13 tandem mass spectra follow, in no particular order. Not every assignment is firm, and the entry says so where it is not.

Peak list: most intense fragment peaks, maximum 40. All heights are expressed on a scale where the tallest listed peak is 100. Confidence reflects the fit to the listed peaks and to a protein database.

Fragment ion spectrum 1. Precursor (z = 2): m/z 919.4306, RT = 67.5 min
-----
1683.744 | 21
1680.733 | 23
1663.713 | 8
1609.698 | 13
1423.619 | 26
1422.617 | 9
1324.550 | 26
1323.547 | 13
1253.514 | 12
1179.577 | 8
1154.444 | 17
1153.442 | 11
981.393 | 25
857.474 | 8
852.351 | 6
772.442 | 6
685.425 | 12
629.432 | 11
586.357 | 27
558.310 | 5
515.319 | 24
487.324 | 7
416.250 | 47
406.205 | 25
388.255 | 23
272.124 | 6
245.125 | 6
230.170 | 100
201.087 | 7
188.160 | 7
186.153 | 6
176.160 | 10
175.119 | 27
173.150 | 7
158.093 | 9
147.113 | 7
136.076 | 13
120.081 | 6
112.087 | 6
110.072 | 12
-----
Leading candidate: (tmt)-WVAVGDEN(-nh3)YGEGSSR (confidence 70%)
Peak labels:
Imm-R-NH3	112.09
Imm-Y	136.08
y1-NH3	158.09
y1	175.12
tag ion	230.17
y2-NH3	245.13
int(VGD)	272.12
a1	388.26
y4	406.21
b1	416.25
a2	487.32
b2	515.32
b3	586.36
b4	685.43
y8	852.35
b6	857.47
y9	981.39
y11	1153.44
y13	1323.55
y14	1422.62

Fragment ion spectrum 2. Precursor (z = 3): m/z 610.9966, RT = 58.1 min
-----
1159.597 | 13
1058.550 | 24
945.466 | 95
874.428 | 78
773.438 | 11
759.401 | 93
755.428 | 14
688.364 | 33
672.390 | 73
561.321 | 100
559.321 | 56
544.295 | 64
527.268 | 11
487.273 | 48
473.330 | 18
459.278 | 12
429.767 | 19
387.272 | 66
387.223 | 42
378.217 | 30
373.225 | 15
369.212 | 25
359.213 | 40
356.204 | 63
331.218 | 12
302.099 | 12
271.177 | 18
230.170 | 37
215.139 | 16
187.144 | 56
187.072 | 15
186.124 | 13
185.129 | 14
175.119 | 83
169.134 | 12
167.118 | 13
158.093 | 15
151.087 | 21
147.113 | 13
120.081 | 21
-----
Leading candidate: EQGK(tmt)TLADAEGDVLR (confidence 99%)
Peak labels:
y1-NH3	158.09
y1	175.12
int(LA)	185.13
int(AD)	187.07
int(TL-CO)	187.14
int(TL)	215.14
tag ion	230.17
y2-NH3	271.18
int(EGD)	302.10
b5-H2O++	378.22
b5++	387.22
y3	387.27
y5	559.32
b4	672.39
y6	688.36
b5-H2O	755.43
y7	759.40
b5	773.44
y8	874.43
y9	945.47
y10	1058.55
y11	1159.60

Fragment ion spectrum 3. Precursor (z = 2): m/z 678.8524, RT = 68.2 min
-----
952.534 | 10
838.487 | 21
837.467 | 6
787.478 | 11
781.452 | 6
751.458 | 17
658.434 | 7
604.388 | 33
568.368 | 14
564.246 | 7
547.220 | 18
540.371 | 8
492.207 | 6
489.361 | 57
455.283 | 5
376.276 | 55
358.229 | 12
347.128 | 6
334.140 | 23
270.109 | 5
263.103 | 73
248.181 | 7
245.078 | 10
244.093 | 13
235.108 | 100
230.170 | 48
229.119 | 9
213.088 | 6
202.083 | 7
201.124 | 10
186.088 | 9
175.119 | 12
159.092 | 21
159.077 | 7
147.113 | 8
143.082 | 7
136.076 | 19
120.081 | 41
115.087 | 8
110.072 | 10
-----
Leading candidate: DFAANSFDIK(tmt) (confidence 99%)
Peak labels:
int(AA-CO)	115.09
Imm-F	120.08
int(AA)	143.08
int(AN)	186.09
int(DI-CO)	201.12
int(NS)	202.08
int(DI)	229.12
tag ion	230.17
a2	235.11
b2	263.10
b3	334.14
y1	376.28
y2	489.36
y3	604.39
y4	751.46
y5	838.49
y6	952.53

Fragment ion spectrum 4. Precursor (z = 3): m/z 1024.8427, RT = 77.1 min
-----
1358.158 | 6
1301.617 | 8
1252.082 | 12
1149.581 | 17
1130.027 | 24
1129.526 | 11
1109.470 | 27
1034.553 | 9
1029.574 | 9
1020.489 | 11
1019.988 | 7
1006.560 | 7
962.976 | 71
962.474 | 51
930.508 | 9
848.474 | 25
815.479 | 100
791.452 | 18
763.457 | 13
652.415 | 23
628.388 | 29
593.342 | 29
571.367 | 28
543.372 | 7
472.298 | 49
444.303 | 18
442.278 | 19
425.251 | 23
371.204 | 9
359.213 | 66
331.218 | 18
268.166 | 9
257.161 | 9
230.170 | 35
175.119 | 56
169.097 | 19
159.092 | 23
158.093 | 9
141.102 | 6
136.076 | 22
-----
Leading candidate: (tmt)-EIVGYGWN(deam)GTAC(cam)YADRVDYPLPAVR (confidence 99%)
Peak labels:
Imm-Y	136.08
int(PA-CO)	141.10
y1-NH3	158.09
Imm-W	159.09
int(PA)	169.10
y1	175.12
tag ion	230.17
y2-NH3	257.16
int(PAV)	268.17
a1	331.22
b1	359.21
int(DRV)	371.20
y4-NH3	425.25
y4	442.28
a2	444.30
b2	472.30
a3	543.37
b3	571.37
y10++	593.34
b4	628.39
y6	652.42
a5	763.46
b5	791.45
y7	815.48
b6	848.47
y8	930.51
y17++	962.47
y17++ isotope	962.98
a7	1006.56
y18++	1019.99
y18++ isotope	1020.49
y9	1029.57
b7	1034.55
b18++	1129.53
b18++ isotope	1130.03
b8	1149.58

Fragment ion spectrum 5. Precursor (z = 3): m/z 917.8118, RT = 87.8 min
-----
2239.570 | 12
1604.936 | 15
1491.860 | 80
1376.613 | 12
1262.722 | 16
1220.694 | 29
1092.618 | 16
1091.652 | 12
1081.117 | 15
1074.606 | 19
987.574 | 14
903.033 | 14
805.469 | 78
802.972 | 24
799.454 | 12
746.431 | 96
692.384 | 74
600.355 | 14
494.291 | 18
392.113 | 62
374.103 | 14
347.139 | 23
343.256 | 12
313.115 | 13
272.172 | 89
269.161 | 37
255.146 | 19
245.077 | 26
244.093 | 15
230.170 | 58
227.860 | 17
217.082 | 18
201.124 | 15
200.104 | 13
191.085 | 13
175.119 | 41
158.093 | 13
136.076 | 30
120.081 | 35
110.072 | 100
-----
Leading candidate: DEM(ox)AQLENSLLPLK(tmt)NYFVEPR (confidence 90%)
Peak labels:
Imm-F	120.08
Imm-Y	136.08
y1-NH3	158.09
y1	175.12
int(AQ)	200.10
int(SL)	201.12
a2	217.08
tag ion	230.17
int(EN)	244.09
b2	245.08
y2-NH3	255.15
y2	272.17
int(M(ox)AQ)	347.14
b3-H2O	374.10
b3	392.11
y10++	746.43
y11++	802.97
y13++	903.03
y16++	1081.12
y10	1491.86
y11	1604.94

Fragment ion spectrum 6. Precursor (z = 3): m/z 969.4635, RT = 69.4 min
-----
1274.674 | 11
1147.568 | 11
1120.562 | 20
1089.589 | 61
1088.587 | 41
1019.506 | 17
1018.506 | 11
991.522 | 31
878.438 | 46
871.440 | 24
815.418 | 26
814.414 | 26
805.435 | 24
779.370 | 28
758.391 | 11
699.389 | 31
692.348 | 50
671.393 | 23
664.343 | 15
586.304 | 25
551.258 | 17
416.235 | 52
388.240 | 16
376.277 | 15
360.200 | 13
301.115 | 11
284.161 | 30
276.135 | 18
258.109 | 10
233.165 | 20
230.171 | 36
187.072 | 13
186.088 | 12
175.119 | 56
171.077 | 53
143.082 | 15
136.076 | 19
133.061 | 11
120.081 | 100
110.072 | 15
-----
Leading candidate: (tmt)-GEP(ox)GLDGFQGEEGDGGAP(ox)GLIGFQGQR (confidence 40%)
Peak labels:
Imm-F	120.08
int(P(ox)G-CO)	143.08
int(P(ox)G)	171.08
y1	175.12
int(QG)	186.09
int(GE)	187.07
tag ion	230.17
int(FQ)	276.14
int(P(ox)GL)	284.16
int(DGGA)	301.12
y3	360.20
a2	388.24
b2	416.24
b4	586.30
a5	671.39
y6	692.35
b5	699.39
y16-NH3++	779.37
y7	805.44
b6	814.41
b6 isotope	815.42
b7	871.44
b8	1018.51
y10	1088.59

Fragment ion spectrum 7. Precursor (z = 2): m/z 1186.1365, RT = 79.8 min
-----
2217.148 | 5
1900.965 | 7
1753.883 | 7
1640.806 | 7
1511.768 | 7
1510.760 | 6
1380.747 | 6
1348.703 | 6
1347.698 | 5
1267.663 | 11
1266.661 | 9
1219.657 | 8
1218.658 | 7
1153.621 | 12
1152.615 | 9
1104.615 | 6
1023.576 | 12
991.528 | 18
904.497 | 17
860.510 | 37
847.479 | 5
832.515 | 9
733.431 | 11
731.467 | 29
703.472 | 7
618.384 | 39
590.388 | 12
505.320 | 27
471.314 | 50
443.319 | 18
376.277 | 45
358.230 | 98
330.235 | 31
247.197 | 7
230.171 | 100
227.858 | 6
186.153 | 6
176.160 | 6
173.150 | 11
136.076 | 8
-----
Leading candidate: (tmt)-QIFLEYENLSGNDIEK(tmt) at M+1 (confidence 99%)
Peak labels:
Imm-Y	136.08
tag ion	230.17
a1	330.24
b1	358.23
y1	376.28
a2	443.32
b2	471.31
y2	505.32
a3	590.39
b3	618.38
a4	703.47
b4	731.47
y4	733.43
a5	832.52
y5	847.48
b5	860.51
y6	904.50
y7	991.53
b6	1023.58
y8	1104.62
b7	1152.62
b7 isotope	1153.62
y9	1218.66
y9 isotope	1219.66
b8	1266.66
b8 isotope	1267.66
y10	1347.70
y10 isotope	1348.70
y11	1510.76
y11 isotope	1511.77

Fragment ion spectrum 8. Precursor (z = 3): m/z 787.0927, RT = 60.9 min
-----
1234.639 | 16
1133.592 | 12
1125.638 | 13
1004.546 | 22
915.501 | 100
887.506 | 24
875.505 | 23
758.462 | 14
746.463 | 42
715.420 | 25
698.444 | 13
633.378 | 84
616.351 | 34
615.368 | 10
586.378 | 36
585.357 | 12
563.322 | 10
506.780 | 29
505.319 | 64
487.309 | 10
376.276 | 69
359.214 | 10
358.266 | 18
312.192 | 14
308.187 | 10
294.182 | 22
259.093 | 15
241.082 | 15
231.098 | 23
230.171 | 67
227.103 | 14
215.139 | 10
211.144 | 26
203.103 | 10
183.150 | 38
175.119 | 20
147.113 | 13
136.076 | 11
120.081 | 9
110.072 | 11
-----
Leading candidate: K(tmt)IDEAEPLTEEEIQEK(tmt) (confidence 70%) / (tmt)-KIDEAEPLTEEEIQEK(tmt) (confidence 25%)
Localization is not certain.
Peak labels (best match):
int(PL-CO)	183.15
int(TE-CO)	203.10
int(PL)	211.14
int(LT)	215.14
int(EP)	227.10
tag ion	230.17
int(TE)	231.10
int(EE-H2O)	241.08
int(EE)	259.09
int(PLT-H2O)	294.18
y3-H2O++	308.19
int(PLT)	312.19
y1-H2O	358.27
y1	376.28
y2-H2O	487.31
y2	505.32
b7++	506.78
b8++	563.32
b3	586.38
y3-H2O	615.37
y3-NH3	616.35
y3	633.38
b4	715.42
y4	746.46
y5	875.51
a6	887.51
b6	915.50
y6	1004.55
b8	1125.64
y7	1133.59
y8	1234.64

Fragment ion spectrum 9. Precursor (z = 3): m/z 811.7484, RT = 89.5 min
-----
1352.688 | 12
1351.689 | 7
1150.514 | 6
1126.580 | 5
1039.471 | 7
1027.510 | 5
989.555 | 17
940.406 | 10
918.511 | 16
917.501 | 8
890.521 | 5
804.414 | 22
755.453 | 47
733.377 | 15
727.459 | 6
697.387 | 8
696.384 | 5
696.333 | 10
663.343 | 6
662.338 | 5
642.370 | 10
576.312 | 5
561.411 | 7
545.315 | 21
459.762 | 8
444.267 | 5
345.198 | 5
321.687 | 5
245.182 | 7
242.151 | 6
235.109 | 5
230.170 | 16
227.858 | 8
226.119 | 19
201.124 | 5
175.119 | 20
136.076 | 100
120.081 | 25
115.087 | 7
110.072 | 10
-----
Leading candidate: (tmt)-ISDPLYAVIQVEDYSM(ox)STR at M+1 (confidence 80%)
Peak labels:
Imm-Y	136.08
y1	175.12
tag ion	230.17
int(YA)	235.11
int(IQ)	242.15
b3	545.32
b4	642.37
y6-CH4SO	696.33
a5	727.46
b5	755.45
a6	890.52
b6	918.51
y8-CH4SO	940.41
b7	989.56
y9-CH4SO	1039.47

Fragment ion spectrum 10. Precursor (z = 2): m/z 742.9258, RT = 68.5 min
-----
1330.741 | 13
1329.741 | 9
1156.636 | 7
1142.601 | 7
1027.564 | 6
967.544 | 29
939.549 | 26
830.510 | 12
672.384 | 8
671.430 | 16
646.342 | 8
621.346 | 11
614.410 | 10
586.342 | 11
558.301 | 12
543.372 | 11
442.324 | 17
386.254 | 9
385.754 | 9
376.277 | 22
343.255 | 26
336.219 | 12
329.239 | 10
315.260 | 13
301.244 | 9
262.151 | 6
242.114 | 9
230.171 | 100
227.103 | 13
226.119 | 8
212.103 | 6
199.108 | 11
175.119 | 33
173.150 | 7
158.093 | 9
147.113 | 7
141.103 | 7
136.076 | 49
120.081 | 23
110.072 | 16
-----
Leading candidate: (tmt)-LYDALESSK(tmt) at M+1 (confidence 30%) / (tmt)-LVVSM(ox)HSLTPR (confidence 15%)
Another sequence also explains some of the peaks.
Peak labels (best match):
Imm-Y	136.08
tag ion	230.17
a1	315.26
b1	343.26
y1	376.28
b3	621.35

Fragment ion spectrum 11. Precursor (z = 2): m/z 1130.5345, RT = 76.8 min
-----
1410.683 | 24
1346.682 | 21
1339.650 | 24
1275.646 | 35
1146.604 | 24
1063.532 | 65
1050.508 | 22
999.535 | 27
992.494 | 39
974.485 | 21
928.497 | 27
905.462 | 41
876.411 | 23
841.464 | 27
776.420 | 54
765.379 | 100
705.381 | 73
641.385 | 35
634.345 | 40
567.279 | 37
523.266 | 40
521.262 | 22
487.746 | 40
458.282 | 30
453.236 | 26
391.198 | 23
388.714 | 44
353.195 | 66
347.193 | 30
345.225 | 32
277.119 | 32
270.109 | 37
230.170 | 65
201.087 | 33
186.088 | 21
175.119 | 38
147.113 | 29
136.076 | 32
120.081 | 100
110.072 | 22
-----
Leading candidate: (tmt)-IDQFIDQC(cam)YGNTDDLGR at M+1 (confidence 30%)
Peak labels:
Imm-F	120.08
Imm-Y	136.08
y1	175.12
tag ion	230.17
y3	345.23
b2	458.28

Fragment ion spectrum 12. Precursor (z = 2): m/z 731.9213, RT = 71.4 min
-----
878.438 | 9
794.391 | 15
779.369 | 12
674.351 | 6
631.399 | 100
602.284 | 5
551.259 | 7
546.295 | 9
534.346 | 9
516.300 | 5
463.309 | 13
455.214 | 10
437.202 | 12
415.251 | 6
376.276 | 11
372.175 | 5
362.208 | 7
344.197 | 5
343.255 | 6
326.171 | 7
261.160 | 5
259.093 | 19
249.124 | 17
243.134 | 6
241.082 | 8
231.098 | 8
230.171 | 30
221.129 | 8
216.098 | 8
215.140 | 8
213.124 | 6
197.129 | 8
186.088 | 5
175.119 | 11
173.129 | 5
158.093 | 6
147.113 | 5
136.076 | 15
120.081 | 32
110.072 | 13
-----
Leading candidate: EEITFLVPASK(tmt) (confidence 99%)
Peak labels:
Imm-F	120.08
int(VP)	197.13
int(IT)	215.14
int(TF-CO)	221.13
tag ion	230.17
a2	231.10
b2-H2O	241.08
int(EI)	243.13
int(TF)	249.12
b2	259.09
int(FL)	261.16
int(ITF-H2O)	344.20
int(ITF)	362.21
b3	372.18
y1	376.28
b4-H2O	455.21
y2	463.31
y3	534.35
b5-H2O	602.28
y4	631.40

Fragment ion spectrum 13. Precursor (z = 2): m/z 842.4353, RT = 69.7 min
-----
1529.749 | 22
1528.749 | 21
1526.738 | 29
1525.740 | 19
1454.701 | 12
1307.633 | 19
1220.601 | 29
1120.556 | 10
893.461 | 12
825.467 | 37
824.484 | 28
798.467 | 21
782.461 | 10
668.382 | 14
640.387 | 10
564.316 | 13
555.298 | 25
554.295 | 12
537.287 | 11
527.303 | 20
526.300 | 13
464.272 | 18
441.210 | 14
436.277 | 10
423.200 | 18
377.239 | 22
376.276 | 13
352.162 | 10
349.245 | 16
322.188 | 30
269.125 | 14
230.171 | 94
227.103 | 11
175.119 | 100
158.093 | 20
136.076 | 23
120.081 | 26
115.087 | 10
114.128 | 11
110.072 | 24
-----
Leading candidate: (tmt)-FSPSTSGPELEFR at M+1 (confidence 99%)
Peak labels:
Imm-F	120.08
y1-NH3	158.09
y1	175.12
tag ion	230.17
y2	322.19
a1	349.25
b1	377.24
a2	436.28
b2	464.27
y4	564.32
b7	893.46

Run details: Organism(s): Drosophila melanogaster. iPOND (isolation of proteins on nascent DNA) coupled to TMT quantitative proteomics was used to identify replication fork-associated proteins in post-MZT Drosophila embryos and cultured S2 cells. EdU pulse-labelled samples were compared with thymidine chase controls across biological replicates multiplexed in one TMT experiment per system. Experimental condition: extract: iPOND streptavidin pull-down of EdU-labelled nascent chromatin; multiplexed conditions: EdU pulse and thymidine chase replicates. The proteins had been digested by trypsin. Peptide fragmentation: HCD.